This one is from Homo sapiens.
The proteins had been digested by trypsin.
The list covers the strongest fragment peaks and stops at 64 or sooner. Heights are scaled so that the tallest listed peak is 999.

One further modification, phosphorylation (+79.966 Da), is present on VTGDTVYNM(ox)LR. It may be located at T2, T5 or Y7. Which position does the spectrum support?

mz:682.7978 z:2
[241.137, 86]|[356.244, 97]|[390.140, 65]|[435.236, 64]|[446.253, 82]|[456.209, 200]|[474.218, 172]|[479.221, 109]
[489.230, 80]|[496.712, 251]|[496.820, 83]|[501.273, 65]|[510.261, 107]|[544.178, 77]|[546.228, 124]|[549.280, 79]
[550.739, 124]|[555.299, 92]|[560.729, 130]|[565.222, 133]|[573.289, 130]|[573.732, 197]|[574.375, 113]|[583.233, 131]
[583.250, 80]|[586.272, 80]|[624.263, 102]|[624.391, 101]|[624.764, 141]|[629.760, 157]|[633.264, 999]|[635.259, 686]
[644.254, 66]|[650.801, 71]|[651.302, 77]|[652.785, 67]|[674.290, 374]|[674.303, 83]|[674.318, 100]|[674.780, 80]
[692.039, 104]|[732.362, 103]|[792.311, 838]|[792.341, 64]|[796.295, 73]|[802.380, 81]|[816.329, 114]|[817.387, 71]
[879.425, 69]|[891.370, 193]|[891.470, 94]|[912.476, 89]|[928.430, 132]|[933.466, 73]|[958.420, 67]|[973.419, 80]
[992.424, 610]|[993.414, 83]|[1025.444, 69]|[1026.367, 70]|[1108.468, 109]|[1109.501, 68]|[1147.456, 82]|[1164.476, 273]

When tested against b5 at 474.218, y5 at 792.311 and y6 at 891.370, the placement at Y7 holds and the placement at T5 does not. On the basis of y5 at 792.311, y7 at 992.424 and y9 at 1164.476, the site that fits is Y7, not T2. VTGDTVY(ph)NM(ox)LR, with Y7 as the site.

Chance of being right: 0.99
Ions assigned: y3 = 435.236 | y4 = 549.280 | y5 = 792.311 | y6 = 891.370 | y7 = 992.424 | y7(2+) = 496.712 | y9 = 1164.476 | y10(2+) = 633.264 | b5 = 474.218 | b6 = 573.289 | b7 = 816.329 | y7-CH4SO = 928.430 | y9-NH3 = 1147.456 | y9-H2O(2+) = 573.732 | y10-H2O(2+) = 624.263 | b5-H2O = 456.209 | precursor-CH4SO(2+) = 650.801 | precursor-NH3(2+) = 674.290 | y10-H2O(2+)+i = 624.764 | precursor-CH4SO(2+)+i = 651.302